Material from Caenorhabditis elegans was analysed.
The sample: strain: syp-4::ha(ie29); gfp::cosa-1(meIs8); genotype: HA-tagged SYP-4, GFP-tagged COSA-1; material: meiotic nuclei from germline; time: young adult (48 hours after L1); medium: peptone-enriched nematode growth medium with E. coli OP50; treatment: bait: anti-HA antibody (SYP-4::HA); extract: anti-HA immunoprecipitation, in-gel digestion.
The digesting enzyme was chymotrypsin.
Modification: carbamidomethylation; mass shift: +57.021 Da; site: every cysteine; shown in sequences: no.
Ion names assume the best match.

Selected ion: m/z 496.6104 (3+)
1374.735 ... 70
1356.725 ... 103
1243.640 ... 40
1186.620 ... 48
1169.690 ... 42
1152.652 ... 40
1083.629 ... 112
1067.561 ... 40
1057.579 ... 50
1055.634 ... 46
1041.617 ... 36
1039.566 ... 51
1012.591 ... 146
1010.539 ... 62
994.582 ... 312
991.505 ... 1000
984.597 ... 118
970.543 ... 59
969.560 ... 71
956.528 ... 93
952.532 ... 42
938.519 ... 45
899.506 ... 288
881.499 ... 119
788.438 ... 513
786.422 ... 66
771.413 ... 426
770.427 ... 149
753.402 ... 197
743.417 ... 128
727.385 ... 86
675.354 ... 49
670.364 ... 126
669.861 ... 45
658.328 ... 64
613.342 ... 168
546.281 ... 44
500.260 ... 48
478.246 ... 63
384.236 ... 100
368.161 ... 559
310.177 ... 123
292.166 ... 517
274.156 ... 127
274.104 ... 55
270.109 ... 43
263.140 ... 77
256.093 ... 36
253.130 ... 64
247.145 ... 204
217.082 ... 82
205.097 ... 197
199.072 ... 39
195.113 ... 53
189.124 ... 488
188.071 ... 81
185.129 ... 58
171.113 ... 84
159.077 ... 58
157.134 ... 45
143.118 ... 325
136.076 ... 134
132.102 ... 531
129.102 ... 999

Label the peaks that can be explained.
132.102 = y1, 189.124 = y2, 1374.735 = y13, 384.236 = b3, 613.342 = b5, 670.364 = b6, 771.413 = b7, 899.506 = b8, 1012.591 = b9, 1083.629 = b10, 1356.725 = b13, 171.113 = y2-H2O, 753.402 = b7-H2O, 881.499 = b8-H2O, 994.582 = b9-H2O, 1152.652 = b11-H2O, 669.861 = b13-H2O++, 743.417 = a7, 984.597 = a9, 1055.634 = a10, 256.093 = int(SEG-H2O), 274.104 = int(SEG), 500.260 = int(NRTQ)

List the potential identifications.
1. INRTQGTKIASEGL - 0.99

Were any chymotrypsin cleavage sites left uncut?
None were missed.

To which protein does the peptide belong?
Small ribosomal subunit protein eS1 (rps-3A, P48154), residues 47 to 60.

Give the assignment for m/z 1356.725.
m/z 1356.725 is assigned as b13, that is, the first 13 residues (INRTQGTKIASEG), charge 1+.